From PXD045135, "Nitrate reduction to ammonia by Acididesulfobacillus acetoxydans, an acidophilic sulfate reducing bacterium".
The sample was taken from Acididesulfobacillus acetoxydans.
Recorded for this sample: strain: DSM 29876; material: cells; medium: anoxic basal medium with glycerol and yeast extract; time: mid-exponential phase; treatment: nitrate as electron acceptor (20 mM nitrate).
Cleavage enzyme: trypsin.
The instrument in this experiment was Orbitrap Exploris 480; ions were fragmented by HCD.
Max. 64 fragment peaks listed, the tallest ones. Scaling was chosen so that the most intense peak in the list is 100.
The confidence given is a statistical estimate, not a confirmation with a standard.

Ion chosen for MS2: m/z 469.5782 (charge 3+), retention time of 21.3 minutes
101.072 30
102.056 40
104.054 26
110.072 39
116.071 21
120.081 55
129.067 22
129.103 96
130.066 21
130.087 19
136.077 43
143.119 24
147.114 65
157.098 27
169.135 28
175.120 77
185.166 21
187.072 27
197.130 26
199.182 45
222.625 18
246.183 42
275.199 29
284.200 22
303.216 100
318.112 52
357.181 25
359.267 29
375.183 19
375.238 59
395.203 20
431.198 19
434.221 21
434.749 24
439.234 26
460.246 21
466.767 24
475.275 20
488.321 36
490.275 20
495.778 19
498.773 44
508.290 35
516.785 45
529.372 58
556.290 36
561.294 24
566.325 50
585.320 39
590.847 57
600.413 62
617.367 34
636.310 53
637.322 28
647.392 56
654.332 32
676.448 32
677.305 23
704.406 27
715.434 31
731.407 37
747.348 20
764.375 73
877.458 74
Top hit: VGEMIIQSMDKR (confident)
Mods: none
Error: +5.0 ppm
Cleavages seen: 9 of 11
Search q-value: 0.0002
Protein: Capsular polysaccharide biosynthesis protein CapD (DEACI_0264, A0A8S0W1N8)
Measured neutral mass: 1405.713 Da
Ion assignments:
101.072  imm(Q)
102.056  imm(E)
104.054  imm(M)
129.103  a2
157.098  b2
175.120  y1
303.216  y2
318.112  GEM internal
431.198  GEMI internal
439.234  y7²⁺
495.778  y8²⁺
561.294  y9²⁺
636.310  y5
654.332  y11²⁺
747.348  y6-NH3
764.375  y6
877.458  y7
Another precursor seems to contribute: EKHIPVVEQTDAGLLVK, charge 4, m/z 469.77; its peaks: y1 147.114, y2 246.183, y3 359.267, b3 395.203, b4 508.290, y5 529.372, y6 600.413, y7 715.434